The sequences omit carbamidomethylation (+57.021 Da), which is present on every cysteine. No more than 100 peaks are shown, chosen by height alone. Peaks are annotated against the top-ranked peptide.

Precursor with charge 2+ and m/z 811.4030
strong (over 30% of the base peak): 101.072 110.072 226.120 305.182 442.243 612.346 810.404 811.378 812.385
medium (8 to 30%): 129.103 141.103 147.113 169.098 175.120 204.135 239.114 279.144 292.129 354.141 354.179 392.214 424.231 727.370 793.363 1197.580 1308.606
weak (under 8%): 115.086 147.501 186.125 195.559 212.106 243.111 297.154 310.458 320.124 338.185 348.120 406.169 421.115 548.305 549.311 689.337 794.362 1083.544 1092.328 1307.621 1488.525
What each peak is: y1 = 147.113; y2 = 204.135; y3 = 305.182; y4 = 442.243; y6 = 612.346; y7 = 727.370; y11 = 1083.544; y12 = 1197.580; b2 = 169.098; b3 = 297.154; y1-H2O = 129.103; y2-H2O = 186.125; y4-H2O = 424.231; y13-H2O = 1307.621; y13-NH3 = 1308.606; b3-H2O = 279.144; a2 = 141.103; internal PQ = 226.120; internal HT = 239.114; internal QN = 243.111; internal PQQ = 354.179; imm. Q = 101.072; imm. H = 110.072
Best candidate: APQQNGAEVDGIHTGK
P(correct): 0.99
Mods: none
Elemental formula: C67H108N22O25
Share of listed intensity explained: 57%
Bond coverage: 10 of 15
Precursor neutral mass: 1620.791 Da

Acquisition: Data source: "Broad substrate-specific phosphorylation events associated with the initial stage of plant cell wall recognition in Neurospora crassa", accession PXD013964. Source organism: Neurospora crassa. Conditions of this sample: strain: FGSC 2489; genotype: wild type; medium: Vogel's salts, pre-grown on 2% sucrose; treatment: D-xylose; dose: 2 mM; time: 2 minute. The proteins were cleaved with trypsin. Mass spectrometer used: Q Exactive.